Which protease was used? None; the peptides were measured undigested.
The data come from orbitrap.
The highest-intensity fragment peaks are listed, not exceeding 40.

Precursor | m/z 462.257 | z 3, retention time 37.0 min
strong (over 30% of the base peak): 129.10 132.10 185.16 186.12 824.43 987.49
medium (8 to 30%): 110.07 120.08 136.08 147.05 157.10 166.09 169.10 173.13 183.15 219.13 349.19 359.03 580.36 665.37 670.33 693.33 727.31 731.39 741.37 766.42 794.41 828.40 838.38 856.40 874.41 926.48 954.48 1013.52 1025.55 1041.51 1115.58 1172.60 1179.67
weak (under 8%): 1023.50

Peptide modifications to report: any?
Nope.

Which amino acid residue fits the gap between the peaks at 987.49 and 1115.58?
A gap of 128.09 fits lysine (K), residue mass 128.09.

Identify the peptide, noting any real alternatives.
IVGKYGTRYGASL 99%

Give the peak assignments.
y(1) +L 132.10 | y(2) +S 219.13 | y(8) 824.43 | y(9) +Y 987.49 | y(10) +K 1115.58 | y(11) +G 1172.60 | a(2) 185.16 | internal GKY 349.19 | imm. Y 136.08

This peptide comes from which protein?
Large ribosomal subunit protein eL43 (RPL37A, P61513), residues 10 to 22.

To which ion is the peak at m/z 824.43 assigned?
m/z: 824.43 | Ion: y(8) | Description: the last 8 residues (GTRYGASL), charge 1+

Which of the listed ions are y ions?
y1, y2, y8, y9, y10 and y11.